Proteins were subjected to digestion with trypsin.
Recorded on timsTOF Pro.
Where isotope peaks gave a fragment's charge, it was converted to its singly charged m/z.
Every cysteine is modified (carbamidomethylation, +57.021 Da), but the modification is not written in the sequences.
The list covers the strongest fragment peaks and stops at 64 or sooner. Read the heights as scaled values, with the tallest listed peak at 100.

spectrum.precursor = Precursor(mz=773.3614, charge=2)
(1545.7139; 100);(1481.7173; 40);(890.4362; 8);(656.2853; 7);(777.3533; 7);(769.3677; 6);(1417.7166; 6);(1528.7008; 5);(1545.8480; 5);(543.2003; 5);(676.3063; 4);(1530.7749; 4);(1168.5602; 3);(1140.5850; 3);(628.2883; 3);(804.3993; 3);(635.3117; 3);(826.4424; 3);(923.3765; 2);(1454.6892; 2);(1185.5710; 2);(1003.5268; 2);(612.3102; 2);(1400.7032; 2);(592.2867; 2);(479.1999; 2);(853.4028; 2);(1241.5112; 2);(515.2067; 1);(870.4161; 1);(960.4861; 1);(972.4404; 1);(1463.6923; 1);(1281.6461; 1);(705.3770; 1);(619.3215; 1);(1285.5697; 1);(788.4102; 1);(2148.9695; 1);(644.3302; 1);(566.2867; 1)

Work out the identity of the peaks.
676.3063 is y7, 777.3533 is y8, 890.4362 is y9, 1003.5268 is y10, 1140.5850 is y11, 644.3302 is y12^2, 543.2003 is b4, 656.2853 is b5, 769.3677 is b6, 870.4161 is b7, 1285.5697 is b11, 612.3102 is y7-CH4SO, 826.4424 is y9-CH4SO, 479.1999 is b4-CH4SO, 592.2867 is b5-CH4SO, 960.4861 is b9-CH4SO, 515.2067 is a4, 628.2883 is a5, 1545.7139 is parent

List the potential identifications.
[Gln->pyro-Glu]-QM[Oxidation]FHIITGPNM[Oxidation]GGK (99%)

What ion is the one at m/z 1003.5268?
The peak at m/z 1003.5268 is assigned to y10, which represents the last 10 residues (IITGPNMGGK), charge 1+.

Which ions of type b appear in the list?
b4, b5, b6, b7 and b11.

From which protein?
DNA mismatch repair protein Msh2 (Msh2, P43247), residues 662 to 675.